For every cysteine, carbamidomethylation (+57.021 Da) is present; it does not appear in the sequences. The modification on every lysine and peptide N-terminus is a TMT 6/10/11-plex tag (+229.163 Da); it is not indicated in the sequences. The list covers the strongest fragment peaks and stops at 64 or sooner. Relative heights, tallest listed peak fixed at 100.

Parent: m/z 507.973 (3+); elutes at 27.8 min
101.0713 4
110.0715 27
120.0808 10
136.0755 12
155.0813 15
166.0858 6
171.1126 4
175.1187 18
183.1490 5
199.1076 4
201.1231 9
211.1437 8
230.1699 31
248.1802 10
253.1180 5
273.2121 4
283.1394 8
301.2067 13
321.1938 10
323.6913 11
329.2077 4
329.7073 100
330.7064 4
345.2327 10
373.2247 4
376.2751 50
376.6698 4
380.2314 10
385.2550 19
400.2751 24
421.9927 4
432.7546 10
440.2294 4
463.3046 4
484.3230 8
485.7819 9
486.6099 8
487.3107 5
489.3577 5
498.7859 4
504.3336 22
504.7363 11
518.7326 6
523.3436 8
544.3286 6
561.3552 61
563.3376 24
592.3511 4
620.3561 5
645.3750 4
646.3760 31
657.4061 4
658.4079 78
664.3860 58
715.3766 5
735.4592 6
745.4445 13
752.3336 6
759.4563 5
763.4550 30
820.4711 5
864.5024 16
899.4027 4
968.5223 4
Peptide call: AVYTVTPGQK
Estimated confidence: 99%
Modifications: only the fixed ones
Bond coverage: 9 of 9
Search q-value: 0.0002
Ion assignments:
imm. Q: 101.0713
imm. Y: 136.0755
internal PG: 155.0813
internal TP-CO: 171.1126
internal TP: 199.1076
internal TV: 201.1231
tag ion: 230.1699
a(1): 273.2121
internal PGQ: 283.1394
b(1): 301.2067
y(4)-NH3++: 321.1938
y(4)++: 329.7073
y(1): 376.2751
y(5)++: 380.2314
b(2): 400.2751
y(2)-NH3: 487.3107
y(2): 504.3336
y(3)-NH3: 544.3286
y(3): 561.3552
b(3): 563.3376
b(4)-H2O: 646.3760
y(4): 658.4079
b(4): 664.3860
a(5): 735.4592
b(5)-H2O: 745.4445
y(5): 759.4563
b(5): 763.4550
b(6): 864.5024

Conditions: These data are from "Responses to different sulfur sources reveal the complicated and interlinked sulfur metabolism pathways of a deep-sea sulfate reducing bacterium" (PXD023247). Sample source (organism): Oceanidesulfovibrio marinus. The sample: run type: fraction series; strain: CS1; material: cells. Protease used: trypsin. Fragmentation: HCD; instrument: Q Exactive Plus.